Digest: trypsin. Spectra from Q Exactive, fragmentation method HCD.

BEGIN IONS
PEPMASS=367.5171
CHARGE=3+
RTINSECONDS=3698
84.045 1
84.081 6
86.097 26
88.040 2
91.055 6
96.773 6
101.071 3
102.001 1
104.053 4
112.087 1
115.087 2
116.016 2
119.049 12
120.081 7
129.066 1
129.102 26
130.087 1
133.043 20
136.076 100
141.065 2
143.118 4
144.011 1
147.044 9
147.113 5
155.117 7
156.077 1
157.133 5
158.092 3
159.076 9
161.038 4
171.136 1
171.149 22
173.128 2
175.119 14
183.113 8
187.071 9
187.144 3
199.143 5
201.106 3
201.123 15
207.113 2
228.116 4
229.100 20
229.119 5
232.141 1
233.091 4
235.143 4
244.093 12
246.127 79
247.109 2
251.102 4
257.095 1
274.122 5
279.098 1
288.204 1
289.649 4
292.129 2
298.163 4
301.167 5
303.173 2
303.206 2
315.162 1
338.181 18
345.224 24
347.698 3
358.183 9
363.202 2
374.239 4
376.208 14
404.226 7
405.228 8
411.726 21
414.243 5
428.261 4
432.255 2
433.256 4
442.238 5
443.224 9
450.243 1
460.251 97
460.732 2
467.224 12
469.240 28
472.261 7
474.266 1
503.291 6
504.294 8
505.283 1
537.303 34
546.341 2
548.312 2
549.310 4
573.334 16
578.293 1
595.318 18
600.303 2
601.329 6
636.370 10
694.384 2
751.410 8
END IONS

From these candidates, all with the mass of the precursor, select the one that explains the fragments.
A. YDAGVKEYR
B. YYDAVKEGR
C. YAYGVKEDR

Best fit: A
The b and y ions that match come to 12 for A, 3 for B and 2 for C.

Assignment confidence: 99%
Fragment annotation:
175.119 → y(1)
338.181 → y(2)
467.224 → y(3)
595.318 → y(4)
298.163 → y(4)(2+)
694.384 → y(5)
347.698 → y(5)(2+)
751.410 → y(6)
376.208 → y(6)(2+)
411.726 → y(7)(2+)
469.240 → y(8)(2+)
279.098 → b(2)
158.092 → y(1)-17
578.293 → y(4)-17
289.649 → y(4)-17(2+)
251.102 → a(2)
244.093 → int. DAG
84.045 → imm. E-18
84.081 → imm. K-17
88.040 → imm. D
112.087 → imm. R-17
136.076 → imm. Y